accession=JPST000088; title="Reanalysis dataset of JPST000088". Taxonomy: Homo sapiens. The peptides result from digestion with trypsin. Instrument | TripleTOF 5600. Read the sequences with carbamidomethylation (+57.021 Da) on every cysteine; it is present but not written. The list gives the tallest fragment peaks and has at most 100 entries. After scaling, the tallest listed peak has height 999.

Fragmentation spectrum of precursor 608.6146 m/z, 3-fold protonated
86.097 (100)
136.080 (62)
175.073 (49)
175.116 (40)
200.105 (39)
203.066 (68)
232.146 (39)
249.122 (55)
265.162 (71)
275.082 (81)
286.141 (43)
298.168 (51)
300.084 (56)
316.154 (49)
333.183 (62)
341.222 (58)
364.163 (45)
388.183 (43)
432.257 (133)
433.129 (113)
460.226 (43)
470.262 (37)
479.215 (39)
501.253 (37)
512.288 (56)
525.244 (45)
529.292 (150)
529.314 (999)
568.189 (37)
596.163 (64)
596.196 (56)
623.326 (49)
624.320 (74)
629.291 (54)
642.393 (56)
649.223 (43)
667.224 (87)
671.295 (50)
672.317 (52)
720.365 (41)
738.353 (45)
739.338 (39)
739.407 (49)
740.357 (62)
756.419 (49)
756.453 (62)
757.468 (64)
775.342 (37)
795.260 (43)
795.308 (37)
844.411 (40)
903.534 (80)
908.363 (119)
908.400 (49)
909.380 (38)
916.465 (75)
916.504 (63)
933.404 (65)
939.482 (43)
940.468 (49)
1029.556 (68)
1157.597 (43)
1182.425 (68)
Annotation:
y1 +R	175.116
y3 +TG	333.183
y4 +V	432.257
y5 +P	529.314
y5 2+	265.162
y6 +I	642.393
y8 +CN	916.465
y9 +L	1029.556
y10 +Q	1157.597
b2 +DS	203.066
b6	667.224
b8 +QL	908.363
b10 +CN	1182.425
y5-NH3	512.288
y7-NH3	739.407
b3-H2O	300.084
b6-H2O	649.223
a2	175.073
internal CN	275.082
internal LCNI	501.253
imm. L/I	86.097
Rank 1: DSDDYAQLCNIPVTGR (very strong)
PTMs: only the fixed ones
Monoisotopic mass: 1822.8156 Da
Mass error: +3.5 ppm
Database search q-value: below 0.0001
Source protein: Latent-transforming growth factor beta-binding protein 1 (LTBP1, Q14766)
Location: 1569-1584
Species: Homo sapiens
Precursor neutral mass: 1822.822 Da